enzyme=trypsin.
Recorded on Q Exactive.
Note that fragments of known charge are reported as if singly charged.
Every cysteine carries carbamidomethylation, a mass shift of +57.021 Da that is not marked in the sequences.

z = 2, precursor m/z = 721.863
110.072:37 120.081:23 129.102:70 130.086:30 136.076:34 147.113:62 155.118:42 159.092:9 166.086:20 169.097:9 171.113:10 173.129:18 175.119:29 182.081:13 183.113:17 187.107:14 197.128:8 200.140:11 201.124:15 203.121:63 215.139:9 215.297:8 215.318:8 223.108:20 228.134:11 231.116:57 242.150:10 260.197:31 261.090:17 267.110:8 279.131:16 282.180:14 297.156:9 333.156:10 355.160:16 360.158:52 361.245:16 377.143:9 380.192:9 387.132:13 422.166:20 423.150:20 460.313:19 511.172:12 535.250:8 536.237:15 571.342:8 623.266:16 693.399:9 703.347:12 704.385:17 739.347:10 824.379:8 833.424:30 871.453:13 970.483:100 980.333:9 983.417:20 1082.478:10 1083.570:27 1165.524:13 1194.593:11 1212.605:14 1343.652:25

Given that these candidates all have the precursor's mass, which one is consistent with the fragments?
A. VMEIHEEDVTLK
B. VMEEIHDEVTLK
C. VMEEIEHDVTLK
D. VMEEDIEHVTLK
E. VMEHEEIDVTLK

The answer is A, VMEIHEEDVTLK. Count of matched b and y ions: 15 for A, 13 for B, 11 for C, 11 for D and 11 for E.

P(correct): 99%
Assigned peaks: 970.483 (y8); 129.102 (y1-H2O); 203.121 (a2); 147.113 (y1); 231.116 (b2); 360.158 (b3); 110.072 (imm(H)); 260.197 (y2); 130.086 (y1-NH3); 833.424 (y7); 1083.570 (y9); 1343.652 (y11); 983.417 (b8); 460.313 (y4); 173.129 (int(VT-CO)); 183.113 (int(VT-H2O)); 261.090 (int(ME)); 704.385 (y6); 361.245 (y3); 201.124 (int(VT)); 1212.605 (y10); 1165.524 (b10-H2O); 1194.593 (y10-H2O); 1082.478 (b9); 739.347 (b6); 380.192 (int(EIH)); 215.139 (int(TL)); 267.110 (int(HE)); 197.128 (int(TL-H2O))